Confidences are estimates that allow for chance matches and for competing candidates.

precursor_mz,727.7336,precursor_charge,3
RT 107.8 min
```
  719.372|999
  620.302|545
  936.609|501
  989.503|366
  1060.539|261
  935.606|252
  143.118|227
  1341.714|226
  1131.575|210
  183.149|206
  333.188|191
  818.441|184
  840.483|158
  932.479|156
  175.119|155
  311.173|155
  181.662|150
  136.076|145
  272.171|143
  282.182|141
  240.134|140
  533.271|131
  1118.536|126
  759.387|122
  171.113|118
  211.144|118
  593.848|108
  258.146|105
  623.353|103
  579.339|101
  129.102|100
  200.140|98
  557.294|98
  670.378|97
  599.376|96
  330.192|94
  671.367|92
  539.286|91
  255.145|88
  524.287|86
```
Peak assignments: 175.119 y1 +R | 333.188 y3 +GT | 533.271 y5 +AE | 620.302 y6 +S | 719.372 y7 +V | 818.441 y8 +V | 932.479 y9 +N | 989.503 y10 +G | 1060.539 y11 +A | 1131.575 y12 +A | 1341.714 y14 +PL | 671.367 y14^2 | 171.113 b2 +AV | 258.146 b3 +S | 557.294 b6 +ALD | 670.378 b7 +L | 840.483 b9 +GL | 240.134 b3-18 | 311.173 b4-18 | 539.286 b6-18 | 143.118 a2 | 183.149 internal LP-28 | 211.144 internal LP | 282.182 internal PLA | 524.287 internal PLAAGN
Suggested sequence: AVSALDLGLPLAAGNVVSAEGTR
Estimated probability: 99%
Other possibilities: none
Modified residues: none
Molecular formula: C94H161N27O32
Monoisotopic mass: 2180.1801 Da
Share of listed intensity explained: 70%
Bonds covered: 15 of 22
Protein's organism: Mycobacterium tuberculosis

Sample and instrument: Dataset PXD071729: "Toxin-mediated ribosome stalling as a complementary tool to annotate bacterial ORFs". Sample origin: Mycobacterium tuberculosis H37Rv. Proteolytic enzyme: trypsin. Spectra were acquired on Orbitrap Eclipse.